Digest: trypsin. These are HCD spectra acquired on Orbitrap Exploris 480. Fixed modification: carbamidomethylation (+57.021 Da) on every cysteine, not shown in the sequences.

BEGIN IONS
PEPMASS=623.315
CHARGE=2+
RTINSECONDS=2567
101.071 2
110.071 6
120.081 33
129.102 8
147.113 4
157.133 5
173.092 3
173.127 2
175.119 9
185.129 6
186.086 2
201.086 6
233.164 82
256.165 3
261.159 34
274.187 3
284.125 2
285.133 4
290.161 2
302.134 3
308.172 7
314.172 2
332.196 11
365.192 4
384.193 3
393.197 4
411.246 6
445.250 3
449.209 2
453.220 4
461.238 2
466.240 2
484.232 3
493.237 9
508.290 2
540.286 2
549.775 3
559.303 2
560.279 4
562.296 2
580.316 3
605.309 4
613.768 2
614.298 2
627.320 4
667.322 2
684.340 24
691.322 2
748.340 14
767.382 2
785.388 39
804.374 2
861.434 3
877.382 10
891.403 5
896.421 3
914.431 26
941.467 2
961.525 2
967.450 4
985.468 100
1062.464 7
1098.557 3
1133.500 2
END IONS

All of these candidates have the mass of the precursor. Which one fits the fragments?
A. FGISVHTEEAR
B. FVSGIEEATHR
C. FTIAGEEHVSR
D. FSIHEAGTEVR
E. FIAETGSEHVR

Choice E, FIAETGSEHVR. Ion matches (b and y): 3 for A, 3 for B, 5 for C, 5 for D and 16 for E.

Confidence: 99%
Annotation: 110.071 immonium H, 120.081 immonium F, 157.133 int. IA-CO, 173.092 int. AE-CO, 175.119 y1+, 185.129 int. IA, 201.086 int. AE, 233.164 a2+, 261.159 b2+, 274.187 y2+, 284.125 int. AET-H2O, 302.134 int. AET, 314.172 int. IAE, 332.196 b3+, 384.193 y7-H2O++, 393.197 y7++, 411.246 y3+, 449.209 y8-NH3++, 461.238 b4+, 484.232 y9-H2O++, 493.237 y9++, 540.286 y4+, 549.775 y10++, 627.320 y5+, 667.322 y6-NH3+, 684.340 y6+, 767.382 y7-H2O+, 785.388 y7+, 896.421 y8-H2O+, 914.431 y8+, 967.450 y9-H2O+, 985.468 y9+, 1098.557 y10+